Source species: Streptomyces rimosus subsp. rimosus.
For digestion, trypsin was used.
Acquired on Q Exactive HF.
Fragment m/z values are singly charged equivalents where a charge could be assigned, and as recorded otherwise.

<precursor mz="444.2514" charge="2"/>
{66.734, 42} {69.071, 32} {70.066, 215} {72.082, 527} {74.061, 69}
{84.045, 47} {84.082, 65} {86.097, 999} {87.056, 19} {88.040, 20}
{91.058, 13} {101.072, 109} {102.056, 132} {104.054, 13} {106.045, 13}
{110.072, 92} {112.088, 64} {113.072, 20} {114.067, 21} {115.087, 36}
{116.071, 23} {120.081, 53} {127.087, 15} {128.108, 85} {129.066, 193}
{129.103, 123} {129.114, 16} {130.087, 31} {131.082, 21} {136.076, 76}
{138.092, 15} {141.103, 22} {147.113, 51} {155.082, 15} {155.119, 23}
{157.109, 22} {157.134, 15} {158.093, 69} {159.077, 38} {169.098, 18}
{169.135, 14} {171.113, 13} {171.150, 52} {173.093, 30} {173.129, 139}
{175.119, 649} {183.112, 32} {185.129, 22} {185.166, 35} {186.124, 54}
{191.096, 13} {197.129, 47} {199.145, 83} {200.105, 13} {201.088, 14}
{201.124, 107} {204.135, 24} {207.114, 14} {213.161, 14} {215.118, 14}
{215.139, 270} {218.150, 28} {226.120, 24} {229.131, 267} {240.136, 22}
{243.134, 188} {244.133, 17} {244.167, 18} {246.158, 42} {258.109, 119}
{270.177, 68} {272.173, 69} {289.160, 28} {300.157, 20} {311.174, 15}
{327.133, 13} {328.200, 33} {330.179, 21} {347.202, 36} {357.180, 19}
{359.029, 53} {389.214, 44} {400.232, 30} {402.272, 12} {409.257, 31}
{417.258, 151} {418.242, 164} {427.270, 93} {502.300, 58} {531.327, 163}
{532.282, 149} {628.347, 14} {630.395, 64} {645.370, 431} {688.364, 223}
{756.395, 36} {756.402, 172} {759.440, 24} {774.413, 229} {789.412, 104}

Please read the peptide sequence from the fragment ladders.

The precursor, m/z 444.2514 with charge state 2+, has neutral mass 886.488 Da.

From a start of water plus a proton (19.018), the y ions read from the C-terminal end:
y1 175.119: +156.101 = R
y2 246.158: +71.039 = A
y3 347.202: +101.044 = T
y4 418.242: +71.040 = A
y5 531.327: +113.085 = L/I
y6 630.395: +99.068 = V
y7 759.440: +129.045 = E
Gap between the last y ion and the whole peptide (MH+): 128.06 = possibly Q, or A + G

We read the b series from the N-terminus, starting from a proton (1.007):
b? 129.066: +128.059 = possibly Q, or A + G
b? 258.109: +129.043 = E
b? 357.180: +99.071 = V

These steps get as far as <128.059>EVLATAR, leaving the gaps open. L = Leu or Ile.

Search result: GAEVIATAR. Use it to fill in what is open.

128.059 = GA (calculated 128.059)
The peptide's calculated mass is 886.487 Da.

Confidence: 0.99
Ion assignments: 72.08 (imm(V)), 74.06 (imm(T)), 84.05 (imm(E-H2O)), 86.10 (imm(L/I)), 101.07 (a2), 102.06 (imm(E)), 112.09 (imm(R-NH3)), 129.07 (b2), 129.11 (imm(R)), 155.08 (int. AT-H2O), 157.11 (y1-H2O), 157.13 (int. IA-CO), 158.09 (y1-NH3), 173.09 (int. AT), 175.12 (y1), 185.13 (int. IA), 185.17 (int. VI-CO), 201.09 (int. AE), 213.16 (int. VI), 229.13 (y2-NH3), 246.16 (y2), 258.11 (b3), 300.16 (int. AEV), 330.18 (y3-NH3), 347.20 (y3), 357.18 (b4), 400.23 (y4-H2O), 418.24 (y4), 531.33 (y5), 630.40 (y6), 759.44 (y7)